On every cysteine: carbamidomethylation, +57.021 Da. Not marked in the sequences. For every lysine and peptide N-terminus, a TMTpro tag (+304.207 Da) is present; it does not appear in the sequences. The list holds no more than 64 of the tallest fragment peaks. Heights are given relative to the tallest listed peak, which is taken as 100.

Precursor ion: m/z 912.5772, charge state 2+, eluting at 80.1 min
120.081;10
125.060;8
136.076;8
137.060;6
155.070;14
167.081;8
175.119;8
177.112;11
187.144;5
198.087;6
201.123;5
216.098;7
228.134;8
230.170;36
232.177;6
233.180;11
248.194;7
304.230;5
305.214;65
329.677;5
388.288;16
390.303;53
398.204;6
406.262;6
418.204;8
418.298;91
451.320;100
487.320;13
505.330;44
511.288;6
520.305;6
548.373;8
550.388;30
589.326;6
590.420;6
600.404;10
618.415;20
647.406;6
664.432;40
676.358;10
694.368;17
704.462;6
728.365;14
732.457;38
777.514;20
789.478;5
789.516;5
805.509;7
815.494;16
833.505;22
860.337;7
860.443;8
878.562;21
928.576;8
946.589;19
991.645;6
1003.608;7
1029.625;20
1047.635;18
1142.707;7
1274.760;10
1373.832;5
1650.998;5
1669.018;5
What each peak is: 198.087 = int NT-H2O | 201.123 = int SL | 216.098 = int NT | 228.134 = int LN | 305.214 = whole tag | 390.303 = a1 | 418.298 = b1 | 451.320 = y1 | 487.320 = b2-H2O | 505.330 = b2 | 550.388 = y2 | 590.420 = a3 | 600.404 = b3-H2O | 618.415 = b3 | 647.406 = y3-NH3 | 664.432 = y3 | 704.462 = a4 | 732.457 = b4 | 777.514 = y4 | 805.509 = a5 | 815.494 = b5-H2O | 833.505 = b5 | 878.562 = y5 | 928.576 = b6-H2O | 946.589 = b6 | 991.645 = y6 | 1029.625 = b7-H2O | 1047.635 = b7 | 1142.707 = b8-H2O | 1274.760 = b9 | 1373.832 = b10
Best hit: ISLNTLTLNVK
Assignment confidence: almost certain
Modified residues: only the fixed ones; Chemical formula: C70[13C]14H148N16[15N]4O23; Theoretical neutral mass: 1823.1377 Da; Precursor error: +1.2 ppm; Intensity explained: 72%; Bond coverage: 10 of 10; Stretches of unproven order: none

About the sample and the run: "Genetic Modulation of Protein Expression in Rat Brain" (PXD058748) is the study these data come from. Source species: Rattus norvegicus. The sample: material: whole brain. Protease for the digest: trypsin. Mass spectrometer Orbitrap Fusion, fragmentation HCD.